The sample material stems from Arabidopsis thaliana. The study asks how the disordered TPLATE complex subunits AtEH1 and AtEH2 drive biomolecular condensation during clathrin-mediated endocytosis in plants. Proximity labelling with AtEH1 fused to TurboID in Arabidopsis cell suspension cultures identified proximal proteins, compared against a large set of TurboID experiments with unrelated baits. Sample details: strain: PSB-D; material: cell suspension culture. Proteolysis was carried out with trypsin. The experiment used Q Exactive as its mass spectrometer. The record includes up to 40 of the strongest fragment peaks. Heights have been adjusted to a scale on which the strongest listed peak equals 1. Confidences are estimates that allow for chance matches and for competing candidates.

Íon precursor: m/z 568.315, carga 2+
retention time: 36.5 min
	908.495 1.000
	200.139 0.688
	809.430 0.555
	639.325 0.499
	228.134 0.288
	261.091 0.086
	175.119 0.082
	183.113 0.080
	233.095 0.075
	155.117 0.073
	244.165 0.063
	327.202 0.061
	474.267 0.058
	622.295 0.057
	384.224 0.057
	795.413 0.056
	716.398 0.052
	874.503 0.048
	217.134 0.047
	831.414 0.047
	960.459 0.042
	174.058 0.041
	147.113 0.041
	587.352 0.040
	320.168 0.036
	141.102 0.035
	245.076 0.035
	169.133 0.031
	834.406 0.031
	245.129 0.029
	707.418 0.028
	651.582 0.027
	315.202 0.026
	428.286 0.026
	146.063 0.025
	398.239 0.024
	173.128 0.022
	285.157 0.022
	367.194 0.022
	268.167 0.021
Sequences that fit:
#1 NIVGIPFGYR	0.99
Modified residues: none
Matched intensity: 75%
Bond coverage: 5 of 9
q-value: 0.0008
Interpreted peaks: [(175.12, "y1"), (639.33, "y5"), (320.17, "y5++"), (809.43, "y7"), (908.50, "y8"), (228.13, "b2"), (327.20, "b3"), (384.22, "b4"), (622.30, "y5-NH3"), (367.19, "b4-NH3"), (200.14, "a2"), (217.13, "int. PF-CO"), (245.13, "int. PF"), (268.17, "int. GIP")]